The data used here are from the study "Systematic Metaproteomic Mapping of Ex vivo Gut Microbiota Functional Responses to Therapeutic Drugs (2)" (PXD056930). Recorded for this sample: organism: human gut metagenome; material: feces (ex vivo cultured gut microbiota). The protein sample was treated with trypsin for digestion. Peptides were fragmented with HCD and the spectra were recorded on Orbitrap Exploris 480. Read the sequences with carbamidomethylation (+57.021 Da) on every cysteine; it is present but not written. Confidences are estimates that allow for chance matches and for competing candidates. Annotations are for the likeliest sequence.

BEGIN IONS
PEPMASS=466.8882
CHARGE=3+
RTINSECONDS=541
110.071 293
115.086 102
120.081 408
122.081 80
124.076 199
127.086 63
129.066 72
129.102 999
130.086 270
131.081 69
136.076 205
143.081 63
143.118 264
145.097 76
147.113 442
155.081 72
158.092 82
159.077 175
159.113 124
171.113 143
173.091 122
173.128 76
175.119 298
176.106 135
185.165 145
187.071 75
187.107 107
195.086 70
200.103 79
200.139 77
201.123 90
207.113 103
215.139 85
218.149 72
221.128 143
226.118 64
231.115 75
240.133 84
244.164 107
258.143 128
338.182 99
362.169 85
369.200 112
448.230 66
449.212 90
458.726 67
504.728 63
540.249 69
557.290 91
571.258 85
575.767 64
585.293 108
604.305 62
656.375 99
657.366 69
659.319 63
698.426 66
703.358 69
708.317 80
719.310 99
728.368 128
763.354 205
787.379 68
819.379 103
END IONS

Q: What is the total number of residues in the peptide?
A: A total of 14 residues.

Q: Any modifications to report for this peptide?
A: No modifications to list.

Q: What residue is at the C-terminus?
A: R, arginine.

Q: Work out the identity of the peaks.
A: {"175.119": "y(1)", "369.200": "y(3)", "571.258": "y(5)", "708.317": "y(6)", "504.728": "y(10) 2+", "540.249": "y(11) 2+", "575.767": "y(12) 2+", "158.092": "y(1)-NH3", "231.115": "b(2)-H2O", "449.212": "b(10)-H2O 2+", "221.128": "a(2)", "200.103": "int AAG", "110.071": "immonium H", "120.081": "immonium F"}

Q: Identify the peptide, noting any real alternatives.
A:
#1 FTAAGAATHSDHGR, probability 99%

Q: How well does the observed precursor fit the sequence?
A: Expected m/z 466.8885; deviation -0.6 ppm.

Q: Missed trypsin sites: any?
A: Zero.

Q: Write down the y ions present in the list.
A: y1, y3, y5, y6, y10, y11 and y12.

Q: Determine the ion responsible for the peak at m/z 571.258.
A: That's y(5) at m/z 571.258, in other words the last 5 residues (SDHGR), charge 1+.